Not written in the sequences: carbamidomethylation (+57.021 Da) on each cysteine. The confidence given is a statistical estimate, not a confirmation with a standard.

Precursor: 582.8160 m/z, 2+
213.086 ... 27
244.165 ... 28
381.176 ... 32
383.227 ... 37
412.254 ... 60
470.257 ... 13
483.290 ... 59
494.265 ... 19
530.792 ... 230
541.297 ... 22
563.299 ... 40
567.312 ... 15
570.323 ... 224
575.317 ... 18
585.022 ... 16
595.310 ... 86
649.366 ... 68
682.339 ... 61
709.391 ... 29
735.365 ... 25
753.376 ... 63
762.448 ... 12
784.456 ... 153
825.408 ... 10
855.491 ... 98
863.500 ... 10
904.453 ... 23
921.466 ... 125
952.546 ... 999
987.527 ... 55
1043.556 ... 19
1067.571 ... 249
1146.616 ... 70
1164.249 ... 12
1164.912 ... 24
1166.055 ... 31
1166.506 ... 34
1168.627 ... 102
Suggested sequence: (+42.01)-PEPTKSAPAPK - likely; alternatively PEPTK(+42.01)SAPAPK - unlikely
The site of the modification is ambiguous.
Taxon: Mus musculus
Fragment annotation, taking the likeliest candidate:
213.086 ... 27 "n/a"
244.165 ... 28 "y2+"
381.176 ... 32 "n/a"
383.227 ... 37 "n/a"
412.254 ... 60 "y4+"
470.257 ... 13 "n/a"
483.290 ... 59 "y5+"
494.265 ... 19 "n/a"
530.792 ... 230 "n/a"
541.297 ... 22 "n/a"
563.299 ... 40 "n/a"
567.312 ... 15 "a5+"
570.323 ... 224 "y6+"
575.317 ... 18 "n/a"
585.022 ... 16 "n/a"
595.310 ... 86 "b5+"
649.366 ... 68 "n/a"
682.339 ... 61 "b6+"
709.391 ... 29 "n/a"
735.365 ... 25 "b7-H2O+"
753.376 ... 63 "b7+"
762.448 ... 12 "n/a"
784.456 ... 153 "n/a"
825.408 ... 10 "n/a"
855.491 ... 98 "n/a"
863.500 ... 10 "n/a"
904.453 ... 23 "n/a"
921.466 ... 125 "b9+"
952.546 ... 999 "n/a"
987.527 ... 55 "n/a"
1043.556 ... 19 "n/a"
1067.571 ... 249 "n/a"
1146.616 ... 70 "n/a"
1164.249 ... 12 "n/a"
1164.912 ... 24 "n/a"
1166.055 ... 31 "n/a"
1166.506 ... 34 "n/a"
1168.627 ... 102 "n/a"

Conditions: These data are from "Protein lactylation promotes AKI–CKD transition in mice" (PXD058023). The sample was obtained from Mus musculus. Sample details: material: kidney. Proteins were subjected to digestion with trypsin. MS instrument: timsTOF Pro. These are deconvoluted peaks, so an ion of higher charge, the precursor included, can appear at its 1+ m/z.